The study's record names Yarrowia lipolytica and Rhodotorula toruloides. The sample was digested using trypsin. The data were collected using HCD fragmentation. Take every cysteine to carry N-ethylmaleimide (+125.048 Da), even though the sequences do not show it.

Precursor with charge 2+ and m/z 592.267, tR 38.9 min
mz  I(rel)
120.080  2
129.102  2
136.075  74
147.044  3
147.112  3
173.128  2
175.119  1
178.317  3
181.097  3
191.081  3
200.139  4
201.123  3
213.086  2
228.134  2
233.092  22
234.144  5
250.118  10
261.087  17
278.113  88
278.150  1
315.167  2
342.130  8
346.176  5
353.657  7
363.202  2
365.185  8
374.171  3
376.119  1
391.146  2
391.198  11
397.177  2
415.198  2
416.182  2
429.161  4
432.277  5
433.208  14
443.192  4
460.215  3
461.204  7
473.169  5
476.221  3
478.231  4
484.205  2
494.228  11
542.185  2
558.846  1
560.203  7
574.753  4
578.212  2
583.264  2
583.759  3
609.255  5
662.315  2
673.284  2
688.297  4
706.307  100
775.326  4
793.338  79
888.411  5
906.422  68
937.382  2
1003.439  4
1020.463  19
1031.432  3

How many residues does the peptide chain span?
10 residues long.

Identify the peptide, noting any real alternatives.
1) YNLSPDEMSK | confident, 99%

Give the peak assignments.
[(129.10, "y1-H2O"), (136.08, "Imm-Y"), (147.11, "y1"), (173.13, "internal LS-CO"), (200.14, "internal NL-CO"), (201.12, "internal LS"), (213.09, "internal PD"), (228.13, "internal NL"), (234.14, "y2"), (250.12, "a2"), (261.09, "b2-NH3"), (278.11, "b2"), (315.17, "internal NLS"), (342.13, "internal PDE"), (353.66, "y6^2"), (363.20, "a3"), (365.19, "y3"), (374.17, "b3-NH3"), (376.12, "internal DEM"), (391.20, "b3"), (397.18, "y7^2"), (429.16, "internal SPDE"), (460.22, "b4-H2O"), (461.20, "b4-NH3"), (473.17, "internal PDEM"), (476.22, "y4-H2O"), (478.23, "b4"), (494.23, "y4"), (560.20, "internal PDEMS"), (583.26, "prec-H2O^2"), (583.76, "prec-NH3^2"), (609.26, "y5"), (673.28, "b6-NH3"), (688.30, "y6-H2O"), (706.31, "y6"), (775.33, "y7-H2O"), (793.34, "y7"), (888.41, "y8-H2O"), (906.42, "y8"), (1003.44, "y9-NH3"), (1020.46, "y9")]

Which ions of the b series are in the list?
b2, b3 and b4.

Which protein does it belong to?
BY PROTMAP: gi|342319282|gb|EGU11231.1| Metallopeptidase MepB [Rhodotorula glutinis ATCC 204091] (FGENESH: predicted gene_1.795, A0A0K3C5I1, Rhodotorula toruloides), residues 638 to 647; it is shared, with other genes numbering 3.